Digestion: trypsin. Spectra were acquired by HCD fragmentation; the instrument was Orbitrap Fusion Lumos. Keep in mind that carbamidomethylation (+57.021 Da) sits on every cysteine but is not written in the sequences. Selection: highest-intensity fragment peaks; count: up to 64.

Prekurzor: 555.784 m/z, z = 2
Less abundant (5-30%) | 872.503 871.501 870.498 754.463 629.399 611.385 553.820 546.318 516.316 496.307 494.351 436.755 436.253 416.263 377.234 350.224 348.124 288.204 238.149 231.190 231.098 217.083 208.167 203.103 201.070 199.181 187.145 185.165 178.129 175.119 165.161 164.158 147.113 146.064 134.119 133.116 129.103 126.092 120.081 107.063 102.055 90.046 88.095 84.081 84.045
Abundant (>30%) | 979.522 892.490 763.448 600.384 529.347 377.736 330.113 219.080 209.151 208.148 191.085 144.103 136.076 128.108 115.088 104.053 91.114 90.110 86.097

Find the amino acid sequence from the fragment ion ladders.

A neutral mass of 1109.553 Da follows from the precursor at m/z 555.784 with charge 2+.

y series (read from the C-terminus; start 19.018, water plus a proton):
y1 175.119: +156.101 = R
y2 288.204: +113.085 = L/I
y3 416.263: +128.059 = Q
y4 529.347: +113.084 = L/I
y5 600.384: +71.037 = A
y6 763.448: +163.064 = Y
y7 892.490: +129.042 = E
y8 979.522: +87.032 = S
Taking the last y ion from MH+ leaves 131.04 = M

The b-ion series, read from the N-terminus, with a start of 1.007 (one proton):
b2 219.080: +218.073 = a gap that fits A + M(+15.99), or M + S (order open)
b3 348.124: +129.044 = E

Result: MSEYALQLR, 1109.554 Da (calculated). These steps cannot tell L from I.

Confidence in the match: near certain
Fragment ions: E-H2O immonium at 84.045; L/I immonium at 86.097; E immonium at 102.055; M immonium at 104.053; Y immonium at 136.076; y1+ at 175.119; a2+ at 191.085; b2-H2O+ at 201.070; b2+ at 219.080; y2+ at 288.204; b3-H2O+ at 330.113; b3+ at 348.124; y3+ at 416.263; y4+ at 529.347; y5+ at 600.384; y6+ at 763.448; y7+ at 892.490; y8+ at 979.522